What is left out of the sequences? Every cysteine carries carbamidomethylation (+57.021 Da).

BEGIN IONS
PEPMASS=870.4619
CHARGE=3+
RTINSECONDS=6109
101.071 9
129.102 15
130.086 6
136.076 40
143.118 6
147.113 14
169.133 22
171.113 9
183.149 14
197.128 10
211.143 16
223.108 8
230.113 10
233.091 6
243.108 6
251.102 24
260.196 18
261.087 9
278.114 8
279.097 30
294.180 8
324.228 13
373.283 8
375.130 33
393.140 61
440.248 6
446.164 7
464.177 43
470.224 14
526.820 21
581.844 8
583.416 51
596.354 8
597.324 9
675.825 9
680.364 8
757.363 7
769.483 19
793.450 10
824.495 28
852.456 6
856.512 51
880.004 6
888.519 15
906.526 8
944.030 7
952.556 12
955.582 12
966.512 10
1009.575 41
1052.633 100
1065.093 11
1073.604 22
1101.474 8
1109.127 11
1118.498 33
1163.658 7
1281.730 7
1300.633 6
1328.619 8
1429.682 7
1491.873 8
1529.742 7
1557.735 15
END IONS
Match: (+27.99)-SYNAQNQQRPLTQPVSGEPLLLK - toss-up / S(+27.99)YNAQNQQRPLTQPVSGEPLLLK - long shot
Observed mass: 2608.364 Da
Peak annotations under the best match: 101.071 imm Q, 129.102 y1-H2O, 130.086 y1-NH3, 136.076 imm Y, 147.113 y1, 169.133 PV-CO internal, 183.149 PL-CO internal, 197.128 PV internal, 211.143 PL internal, 230.113 TQ internal, 243.108 QN internal, 251.102 a2, 260.196 y2, 261.087 b2-H2O, 278.114 YN internal, 279.097 b2, 324.228 PLL internal, 373.283 y3, 375.130 b3-H2O, 393.140 b3, 440.248 PLTQ internal, 446.164 b4-H2O, 464.177 b4, 470.224 PVSGE internal, 526.820 y10++, 581.844 y11-H2O++, 583.416 y5, 769.483 y7, 824.495 y15++, 856.512 y8, 880.004 y16-NH3++, 888.519 y16++, 944.030 y17-NH3++, 952.556 y17++, 955.582 y9, 1009.575 y18++, 1052.633 y10, 1065.093 y19-NH3++, 1073.604 y19++, 1101.474 b9-NH3, 1109.127 y20++, 1118.498 b9, 1163.658 y11-NH3, 1281.730 y12, 1300.633 a11, 1328.619 b11, 1429.682 b12, 1491.873 y14, 1529.742 a13, 1557.735 b13

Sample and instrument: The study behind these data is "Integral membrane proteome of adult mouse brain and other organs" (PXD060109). Species: Mus musculus. Protease for the digest: trypsin.